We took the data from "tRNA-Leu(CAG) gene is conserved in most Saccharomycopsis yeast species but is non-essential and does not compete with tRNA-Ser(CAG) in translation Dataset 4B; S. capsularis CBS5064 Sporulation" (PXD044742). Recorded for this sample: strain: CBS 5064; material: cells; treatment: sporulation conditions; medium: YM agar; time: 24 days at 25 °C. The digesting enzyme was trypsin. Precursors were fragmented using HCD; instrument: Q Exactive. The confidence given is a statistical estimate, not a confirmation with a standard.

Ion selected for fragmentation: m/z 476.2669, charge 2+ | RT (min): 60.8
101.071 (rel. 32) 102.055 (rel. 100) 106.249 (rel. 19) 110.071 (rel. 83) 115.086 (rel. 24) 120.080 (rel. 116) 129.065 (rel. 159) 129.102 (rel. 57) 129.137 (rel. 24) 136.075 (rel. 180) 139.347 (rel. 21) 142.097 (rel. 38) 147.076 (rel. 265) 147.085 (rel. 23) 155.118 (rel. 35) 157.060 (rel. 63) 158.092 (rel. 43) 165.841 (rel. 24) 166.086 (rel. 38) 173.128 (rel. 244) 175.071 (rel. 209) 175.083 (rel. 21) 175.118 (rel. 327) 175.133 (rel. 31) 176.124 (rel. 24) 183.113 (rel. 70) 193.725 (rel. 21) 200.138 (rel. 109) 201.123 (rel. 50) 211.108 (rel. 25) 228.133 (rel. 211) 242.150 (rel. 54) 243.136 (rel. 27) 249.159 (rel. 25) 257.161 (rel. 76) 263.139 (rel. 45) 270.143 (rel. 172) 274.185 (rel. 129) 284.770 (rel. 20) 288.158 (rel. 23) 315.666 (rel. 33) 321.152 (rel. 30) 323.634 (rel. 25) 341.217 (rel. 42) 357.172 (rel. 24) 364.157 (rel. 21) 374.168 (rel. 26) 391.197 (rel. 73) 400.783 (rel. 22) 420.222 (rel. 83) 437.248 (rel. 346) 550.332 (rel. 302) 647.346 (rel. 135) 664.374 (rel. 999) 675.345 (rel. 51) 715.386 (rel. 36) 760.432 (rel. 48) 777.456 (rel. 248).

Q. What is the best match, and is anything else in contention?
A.
1. SSINLYVR [firm, 99%]

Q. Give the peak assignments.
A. 664.37 (y5) | 437.25 (y3) | 175.12 (y1) | 550.33 (y4) | 147.08 (a2) | 777.46 (y6) | 173.13 (int SI-28) | 228.13 (int IN) | 175.07 (b2) | 136.08 (imm. Y) | 270.14 (b3-18) | 647.35 (y5-17) | 274.19 (y2) | 200.14 (int IN-28) | 420.22 (y3-17) | 257.16 (y2-17) | 391.20 (int NLY) | 183.11 (int SI-18) | 157.06 (b2-18) | 201.12 (int SI) | 760.43 (y6-17) | 263.14 (int YV) | 158.09 (y1-17) | 341.22 (int INL)

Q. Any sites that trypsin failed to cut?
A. Missed sites: 0.

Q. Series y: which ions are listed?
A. y1, y2, y3, y4, y5 and y6.

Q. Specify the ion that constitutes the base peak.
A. The ion y5 accounts for m/z 664.374: the last 5 residues (NLYVR), charge 1+.